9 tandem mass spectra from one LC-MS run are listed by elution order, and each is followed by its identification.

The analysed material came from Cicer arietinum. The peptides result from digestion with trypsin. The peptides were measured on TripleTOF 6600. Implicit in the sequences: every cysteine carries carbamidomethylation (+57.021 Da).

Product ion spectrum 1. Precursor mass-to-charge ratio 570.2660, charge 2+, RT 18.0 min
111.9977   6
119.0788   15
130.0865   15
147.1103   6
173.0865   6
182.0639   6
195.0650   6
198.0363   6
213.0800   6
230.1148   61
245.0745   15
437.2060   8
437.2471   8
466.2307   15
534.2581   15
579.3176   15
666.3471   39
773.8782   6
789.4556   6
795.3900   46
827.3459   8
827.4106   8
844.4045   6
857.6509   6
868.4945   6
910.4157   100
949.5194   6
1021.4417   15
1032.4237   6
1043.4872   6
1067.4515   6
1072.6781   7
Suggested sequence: TQDESISTMK
Probability: 0.99
Theoretical neutral mass: 1138.5176 Da
Backbone bonds with an ion: 6 of 9
Organism: Cicer arietinum
Marked peaks: 130.09 = y1-NH3 | 147.11 = y1 | 230.11 = b2 | 245.07 = DE internal | 466.23 = y4 | 579.32 = y5 | 666.35 = y6 | 795.39 = y7 | 910.42 = y8 | 1021.44 = y9-NH3

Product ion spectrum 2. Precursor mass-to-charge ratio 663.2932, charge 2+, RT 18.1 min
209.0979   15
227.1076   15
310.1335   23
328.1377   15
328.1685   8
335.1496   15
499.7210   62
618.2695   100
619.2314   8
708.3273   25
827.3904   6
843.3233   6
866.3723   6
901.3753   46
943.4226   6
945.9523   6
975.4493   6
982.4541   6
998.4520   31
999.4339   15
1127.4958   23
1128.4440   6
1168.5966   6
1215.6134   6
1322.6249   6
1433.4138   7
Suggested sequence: TPEPPADPGECR
Probability: 0.90
Theoretical neutral mass: 1324.5718 Da
Backbone bonds with an ion: 5 of 11
Organism: Cicer arietinum
Marked peaks: 335.15 = y2 | 499.72 = y9(2+) | 618.27 = y5 | 708.33 = b7 | 901.38 = y8 | 998.45 = y9 | 1127.50 = y10

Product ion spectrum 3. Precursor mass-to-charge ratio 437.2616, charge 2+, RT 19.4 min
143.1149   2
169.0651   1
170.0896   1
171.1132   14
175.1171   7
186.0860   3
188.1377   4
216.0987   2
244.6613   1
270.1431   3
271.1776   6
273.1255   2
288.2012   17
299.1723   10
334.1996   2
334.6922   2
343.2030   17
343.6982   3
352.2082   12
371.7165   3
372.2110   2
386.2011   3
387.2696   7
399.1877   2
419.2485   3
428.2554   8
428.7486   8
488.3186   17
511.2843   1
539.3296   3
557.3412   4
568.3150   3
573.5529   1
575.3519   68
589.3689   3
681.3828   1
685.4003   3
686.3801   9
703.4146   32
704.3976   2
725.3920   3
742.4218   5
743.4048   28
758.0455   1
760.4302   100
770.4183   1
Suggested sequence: LGQSTVLR
Probability: 0.99
Theoretical neutral mass: 872.5080 Da
Backbone bonds with an ion: 7 of 7
Organism: Cicer arietinum
Marked peaks: 171.11 = b2 | 175.12 = y1 | 186.09 = GQ internal | 216.10 = QS internal | 244.66 = y4(2+) | 271.18 = a3 | 288.20 = y2 | 299.17 = b3 | 343.20 = y6-H2O(2+) | 343.70 = y6-NH3(2+) | 352.21 = y6(2+) | 371.72 = y7-H2O(2+) | 372.21 = y7-NH3(2+) | 386.20 = b4 | 387.27 = y3 | 428.26 = precursor-H2O(2+) | 428.75 = precursor-NH3(2+) | 488.32 = y4 | 557.34 = y5-H2O | 568.32 = b6-H2O | 575.35 = y5 | 681.38 = b7-H2O | 685.40 = y6-H2O | 686.38 = y6-NH3 | 703.41 = y6 | 742.42 = y7-H2O | 743.40 = y7-NH3 | 760.43 = y7

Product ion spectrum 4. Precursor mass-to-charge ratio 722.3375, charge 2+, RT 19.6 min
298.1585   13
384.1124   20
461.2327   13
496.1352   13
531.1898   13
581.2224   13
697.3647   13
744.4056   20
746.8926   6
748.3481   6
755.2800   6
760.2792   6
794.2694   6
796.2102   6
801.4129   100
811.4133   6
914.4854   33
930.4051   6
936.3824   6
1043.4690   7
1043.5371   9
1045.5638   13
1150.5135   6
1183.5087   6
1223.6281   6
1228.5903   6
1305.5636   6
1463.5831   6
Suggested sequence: GDNNEIGPSVENAK
Probability: 0.90
Theoretical neutral mass: 1442.6638 Da
Backbone bonds with an ion: 4 of 13
Marked peaks: 384.11 = b4-NH3 | 461.23 = y4 | 801.41 = y8 | 914.49 = y9 | 1043.54 = y10

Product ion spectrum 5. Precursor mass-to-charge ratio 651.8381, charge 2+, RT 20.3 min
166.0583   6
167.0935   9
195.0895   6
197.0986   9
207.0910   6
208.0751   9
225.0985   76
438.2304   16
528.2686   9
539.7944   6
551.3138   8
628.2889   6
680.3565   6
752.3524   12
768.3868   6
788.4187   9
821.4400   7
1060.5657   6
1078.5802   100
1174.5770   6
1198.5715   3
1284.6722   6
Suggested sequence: SHPSTLEIYQK
Probability: 0.90
Theoretical neutral mass: 1301.6616 Da
Backbone bonds with an ion: 4 of 10
Organism: Cicer arietinum
Marked peaks: 197.10 = a2 | 207.09 = b2-H2O | 225.10 = b2 | 438.23 = y3 | 539.79 = y9(2+) | 551.31 = y4 | 680.36 = y5 | 752.35 = b7 | 1060.57 = y9-H2O | 1078.58 = y9

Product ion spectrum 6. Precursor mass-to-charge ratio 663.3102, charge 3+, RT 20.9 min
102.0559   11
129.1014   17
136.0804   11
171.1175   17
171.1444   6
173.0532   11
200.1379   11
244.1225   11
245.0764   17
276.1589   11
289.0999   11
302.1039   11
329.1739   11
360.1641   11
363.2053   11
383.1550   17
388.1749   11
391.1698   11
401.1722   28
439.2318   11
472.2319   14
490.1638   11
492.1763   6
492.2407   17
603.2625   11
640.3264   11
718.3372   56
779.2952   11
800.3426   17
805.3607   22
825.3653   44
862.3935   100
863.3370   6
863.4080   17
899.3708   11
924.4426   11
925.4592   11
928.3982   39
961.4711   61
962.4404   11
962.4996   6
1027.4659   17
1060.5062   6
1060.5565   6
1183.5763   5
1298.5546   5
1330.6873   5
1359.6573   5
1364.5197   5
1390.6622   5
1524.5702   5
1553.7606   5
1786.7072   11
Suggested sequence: KFYSNCQVVGSPEETSR
Probability: 0.99
Theoretical neutral mass: 1986.9105 Da
Backbone bonds with an ion: 9 of 16
Marked peaks: 102.06 = imm E | 363.21 = y3 | 439.23 = b3 | 472.23 = y9-H2O(2+) | 492.24 = y4 | 603.26 = y5-H2O | 718.34 = y6 | 800.34 = b6 | 805.36 = y7 | 862.39 = y8 | 928.40 = b7 | 961.47 = y9 | 1027.47 = b8 | 1060.51 = y10 | 1183.58 = b10

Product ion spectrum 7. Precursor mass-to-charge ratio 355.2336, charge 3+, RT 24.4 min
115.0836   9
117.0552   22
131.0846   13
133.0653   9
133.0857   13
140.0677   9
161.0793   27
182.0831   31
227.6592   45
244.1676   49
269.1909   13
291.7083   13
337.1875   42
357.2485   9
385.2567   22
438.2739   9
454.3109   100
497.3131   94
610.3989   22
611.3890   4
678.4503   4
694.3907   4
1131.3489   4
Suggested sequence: SAKPLLPLPK
Probability: 0.90
Theoretical neutral mass: 1062.6801 Da
Backbone bonds with an ion: 4 of 9
Organism: Cicer arietinum
Marked peaks: 131.08 = a2 | 227.66 = y4(2+) | 244.17 = y2 | 357.25 = y3 | 454.31 = y4 | 497.31 = b5 | 610.40 = b6

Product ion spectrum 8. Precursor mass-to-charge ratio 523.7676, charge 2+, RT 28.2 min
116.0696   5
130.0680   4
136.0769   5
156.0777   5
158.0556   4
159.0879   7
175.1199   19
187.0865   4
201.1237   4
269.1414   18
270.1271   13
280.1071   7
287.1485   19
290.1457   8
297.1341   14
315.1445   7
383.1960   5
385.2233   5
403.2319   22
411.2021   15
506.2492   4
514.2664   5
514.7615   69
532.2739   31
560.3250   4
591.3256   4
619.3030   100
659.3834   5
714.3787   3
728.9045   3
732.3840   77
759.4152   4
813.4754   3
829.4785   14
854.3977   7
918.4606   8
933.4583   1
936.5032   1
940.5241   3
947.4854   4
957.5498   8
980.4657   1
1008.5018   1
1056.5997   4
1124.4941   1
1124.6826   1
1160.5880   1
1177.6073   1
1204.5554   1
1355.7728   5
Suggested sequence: QWLSEIDR
Probability: 0.99
Theoretical neutral mass: 1045.5193 Da
Backbone bonds with an ion: 7 of 7
Marked peaks: 175.12 = y1 | 201.12 = LS internal | 287.15 = a2 | 290.15 = y2 | 297.13 = b2-H2O | 315.14 = b2 | 385.22 = y3-H2O | 403.23 = y3 | 411.20 = b3-NH3 | 514.27 = y4-H2O | 514.76 = precursor-H2O(2+) | 532.27 = y4 | 619.30 = y5 | 714.38 = y6-H2O | 732.38 = y6 | 854.40 = b7-H2O | 918.46 = y7

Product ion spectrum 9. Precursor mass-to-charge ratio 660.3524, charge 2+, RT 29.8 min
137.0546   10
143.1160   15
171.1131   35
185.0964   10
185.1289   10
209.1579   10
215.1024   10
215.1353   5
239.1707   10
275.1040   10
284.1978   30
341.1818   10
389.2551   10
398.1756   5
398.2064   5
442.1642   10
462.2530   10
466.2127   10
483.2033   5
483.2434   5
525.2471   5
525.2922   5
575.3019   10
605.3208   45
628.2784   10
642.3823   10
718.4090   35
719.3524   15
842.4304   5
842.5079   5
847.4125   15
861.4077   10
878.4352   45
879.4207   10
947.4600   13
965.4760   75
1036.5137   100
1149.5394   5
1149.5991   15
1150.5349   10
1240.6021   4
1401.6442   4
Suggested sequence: VALASCISEITR
Probability: 0.99
Theoretical neutral mass: 1318.6915 Da
Backbone bonds with an ion: 7 of 11
Organism: Cicer arietinum
Marked peaks: 143.12 = a2 | 171.11 = b2 | 185.13 = AL internal | 284.20 = b3 | 389.26 = y3 | 483.24 = y8(2+) | 575.30 = y10(2+) | 605.32 = y5 | 718.41 = y6 | 861.41 = y7-NH3 | 878.44 = y7 | 947.46 = y8-H2O | 965.48 = y8 | 1036.51 = y9 | 1149.60 = y10